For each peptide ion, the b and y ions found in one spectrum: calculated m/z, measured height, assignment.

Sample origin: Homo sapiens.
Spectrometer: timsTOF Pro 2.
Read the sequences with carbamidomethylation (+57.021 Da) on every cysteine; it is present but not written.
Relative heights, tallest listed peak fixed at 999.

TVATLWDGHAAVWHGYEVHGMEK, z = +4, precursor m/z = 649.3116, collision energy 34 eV
BEGIN PEAKS
201.123,334 <b2>
373.208,316 <b4>
407.196,334 <y3>
415.197,240 <y7^2+>
464.217,447 <y4>
593.769,999 <y10^2+>
601.276,222 <y5>
686.809,258 <y11^2+>
700.345,211 <y6>
736.343,505 <y12^2+>
771.862,341 <y13^2+>
807.380,251 <y14^2+>
829.387,280 <y7>
844.420,142 <b8>
875.910,360 <y15^2+>
904.420,378 <y16^2+>
961.934,581 <y17^2+>
981.479,334 <b9>
992.451,432 <y8>
1049.472,886 <y9>
1054.973,810 <y18^2+>
1111.516,251 <y19^2+>
1162.039,269 <y20^2+>
1186.531,225 <y10>
1197.558,196 <y21^2+>
1372.610,142 <y11>
1545.760,200 <b14>
END PEAKS

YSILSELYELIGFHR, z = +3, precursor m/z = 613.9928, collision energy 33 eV
BEGIN PEAKS
516.268,440 <y4>
629.352,601 <y5>
682.354,754 <y11^2+>
693.345,474 <b6>
806.429,381 <b7>
838.954,999 <y14^2+>
871.478,762 <y7>
1034.542,991 <y8>
1098.535,533 <b9>
1147.626,508 <y9>
1363.700,711 <y11>
END PEAKS

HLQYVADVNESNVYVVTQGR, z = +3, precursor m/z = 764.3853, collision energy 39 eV
BEGIN PEAKS
251.150,66 <b2>
321.174,44 <b5^2+>
356.692,42 <b6^2+>
360.199,203 <y3>
379.209,63 <b3>
414.206,59 <b7^2+>
461.247,266 <y4>
461.261,21 <y8^2+>
463.740,56 <b8^2+>
518.283,48 <y9^2+>
520.762,55 <b9^2+>
542.272,100 <b4>
560.315,458 <y5>
561.799,51 <y10^2+>
585.283,149 <b10^2+>
628.799,66 <b11^2+>
641.341,150 <b5>
659.383,583 <y6>
685.820,78 <b12^2+>
712.378,80 <b6>
735.355,215 <b13^2+>
790.389,27 <y14^2+>
816.886,59 <b14^2+>
822.447,999 <y7>
827.405,384 <b7>
866.420,57 <b15^2+>
921.515,292 <y8>
926.473,228 <b8>
1035.558,153 <y9>
1040.516,89 <b9>
1122.590,123 <y10>
1169.559,75 <b10>
1251.633,44 <y11>
1256.591,49 <b11>
1365.676,39 <y12>
1370.634,24 <b12>
1469.702,21 <b13>
END PEAKS

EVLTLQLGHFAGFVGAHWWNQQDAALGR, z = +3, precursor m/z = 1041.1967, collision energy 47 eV
BEGIN PEAKS
416.262,389 <y4>
443.250,381 <b4>
487.299,717 <y5>
556.334,701 <b5>
602.326,442 <y6>
672.826,762 <y11^2+>
684.393,420 <b6>
730.384,724 <y7>
741.355,999 <y12^2+>
785.425,808 <b15^2+>
797.477,435 <b7>
854.498,458 <b8>
854.919,640 <y15^2+>
858.443,420 <y8>
928.453,816 <y16^2+>
972.486,412 <y9>
982.513,770 <b18^2+>
991.557,420 <b9>
992.482,374 <y18^2+>
1066.016,389 <y19^2+>
1075.552,84 <b19^2+>
1132.574,389 <b20^2+>
1134.546,328 <y20^2+>
1158.565,351 <y10>
1163.057,625 <y21^2+>
1196.603,442 <b21^2+>
1260.632,435 <b22^2+>
1283.628,686 <y23^2+>
1340.170,168 <y24^2+>
1390.694,686 <y25^2+>
1413.753,198 <b13>
1496.770,244 <y27^2+>
END PEAKS

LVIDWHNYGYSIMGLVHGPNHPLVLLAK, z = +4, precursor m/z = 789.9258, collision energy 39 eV
BEGIN PEAKS
213.160,918 <b2>
331.234,934 <y3>
377.265,682 <y7^2+>
441.271,171 <b4>
444.318,650 <y4>
551.343,885 <y10^2+>
648.383,772 <y12^2+>
753.523,593 <y7>
754.459,820 <y14^2+>
764.409,503 <b6>
782.970,560 <y15^2+>
825.393,820 <b14^2+>
848.490,999 <y16^2+>
878.452,820 <b7>
890.582,284 <y8>
931.469,162 <b16^2+>
1041.515,374 <b8>
1058.590,658 <y20^2+>
1098.537,300 <b9>
1158.699,333 <y11>
1197.144,690 <y22^2+>
1202.586,641 <b21^2+>
1261.600,357 <b10>
1295.758,552 <y12>
1348.632,260 <b11>
END PEAKS

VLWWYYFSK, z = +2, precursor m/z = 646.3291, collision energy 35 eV
BEGIN PEAKS
213.160,462 <b2>
234.145,337 <y2>
381.213,429 <y3>
399.239,81 <b3>
544.277,314 <y4>
585.318,389 <b4>
707.340,999 <y5>
893.419,703 <y6>
1079.499,721 <y7>
1192.583,414 <y8>
END PEAKS

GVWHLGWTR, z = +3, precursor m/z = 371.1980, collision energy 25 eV
BEGIN PEAKS
276.167,44 <y2>
385.209,492 <y6^2+>
462.246,789 <y3>
478.248,370 <y7^2+>
519.267,999 <y4>
632.352,746 <y5>
769.410,132 <y6>
836.420,244 <b7>
END PEAKS

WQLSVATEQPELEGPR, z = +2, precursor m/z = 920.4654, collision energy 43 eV
BEGIN PEAKS
272.172,382 <y2>
315.145,710 <b2>
329.193,983 <y3>
428.229,343 <b3>
458.236,845 <y4>
515.261,910 <b4>
571.320,455 <y5>
614.330,366 <b5>
685.367,158 <b6>
700.362,181 <y6>
786.414,343 <b7>
797.415,883 <y7>
915.457,247 <b8>
925.474,540 <y8>
1043.516,582 <b9>
1054.516,482 <y9>
1155.564,999 <y10>
1226.601,659 <y11>
1269.611,216 <b11>
1325.670,135 <y12>
1382.695,81 <b12>
1412.702,393 <y13>
1525.786,366 <y14>
END PEAKS

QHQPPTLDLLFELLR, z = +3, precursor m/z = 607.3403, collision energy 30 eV
BEGIN PEAKS
394.183,263 <b3>
459.227,534 <b8^2+>
530.330,324 <y4>
677.398,999 <y5>
689.337,263 <b6>
790.482,562 <y6>
802.421,295 <b7>
903.566,311 <y7>
917.448,295 <b8>
1018.593,154 <y8>
1030.532,247 <b9>
END PEAKS

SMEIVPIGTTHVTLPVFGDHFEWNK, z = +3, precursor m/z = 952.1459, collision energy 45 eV
BEGIN PEAKS
219.080,363 <b2>
348.122,459 <b3>
447.235,209 <y3>
461.206,162 <b4>
488.220,182 <y7^2+>
560.275,356 <b5>
576.278,113 <y4>
590.265,269 <y9^2+>
657.328,90 <b6>
688.325,175 <y11^2+>
723.346,85 <y5>
740.397,70 <b14^2+>
795.391,109 <y13^2+>
827.433,100 <b8>
860.405,130 <y6>
913.455,228 <y15^2+>
963.979,96 <y16^2+>
975.432,73 <y7>
1014.502,41 <y17^2+>
1029.529,49 <b10>
1032.453,43 <y8>
1043.013,192 <y18^2+>
1099.555,156 <y19^2+>
1140.080,100 <b21^2+>
1148.081,999 <y20^2+>
1166.587,117 <b11>
1179.522,115 <y9>
1197.616,160 <y21^2+>
1204.601,152 <b22^2+>
1254.158,297 <y22^2+>
1297.641,102 <b23^2+>
1318.679,209 <y23^2+>
1354.662,126 <b24^2+>
1375.643,128 <y11>
1384.199,17 <y24^2+>
1479.788,124 <b14>
1488.727,55 <y12>
1589.775,36 <y13>
END PEAKS

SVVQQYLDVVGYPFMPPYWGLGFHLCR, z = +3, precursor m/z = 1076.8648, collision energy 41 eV
BEGIN PEAKS
286.176,673 <b3>
414.235,266 <b4>
542.293,489 <b5>
703.345,440 <y11^2+>
705.357,538 <b6>
751.872,999 <y12^2+>
789.382,299 <y6>
817.392,602 <y13^2+>
818.441,608 <b7>
933.468,505 <b8>
939.453,494 <y15^2+>
1020.984,407 <y16^2+>
1032.536,266 <b9>
1049.495,483 <y17^2+>
1099.029,386 <y18^2+>
1131.604,510 <b10>
1145.567,396 <y9>
1188.626,147 <b11>
1206.077,581 <y20^2+>
1262.619,657 <y21^2+>
1308.631,331 <y10>
1344.151,885 <y22^2+>
1351.689,168 <b12>
1405.683,109 <y11>
1408.180,456 <y23^2+>
1502.736,348 <y12>
END PEAKS

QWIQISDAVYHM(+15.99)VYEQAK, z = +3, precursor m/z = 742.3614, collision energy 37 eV
BEGIN PEAKS
315.145,505 <b2>
428.229,420 <b3>
511.242,445 <y8^2+>
556.288,512 <b4>
592.774,530 <y9^2+>
669.372,299 <b5>
735.340,719 <y12^2+>
737.383,378 <y6>
778.856,542 <y13^2+>
835.398,999 <y14^2+>
871.431,274 <b7>
875.917,524 <b14^2+>
884.418,889 <y7>
899.427,621 <y15^2+>
955.969,835 <y16^2+>
1184.541,305 <y9>
1283.609,311 <y10>
END PEAKS

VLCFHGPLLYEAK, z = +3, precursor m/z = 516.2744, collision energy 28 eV
BEGIN PEAKS
329.163,460 <b5^2+>
347.193,355 <y3>
373.190,286 <b3>
406.200,340 <b7^2+>
510.256,192 <y4>
514.282,340 <y9^2+>
587.816,467 <y10^2+>
623.340,134 <y5>
657.318,195 <b5>
667.832,999 <y11^2+>
714.339,185 <b6>
724.374,474 <y12^2+>
736.424,159 <y6>
833.477,369 <y7>
890.498,474 <y8>
924.476,239 <b8>
1027.557,141 <y9>
1037.560,224 <b9>
1174.625,221 <y10>
END PEAKS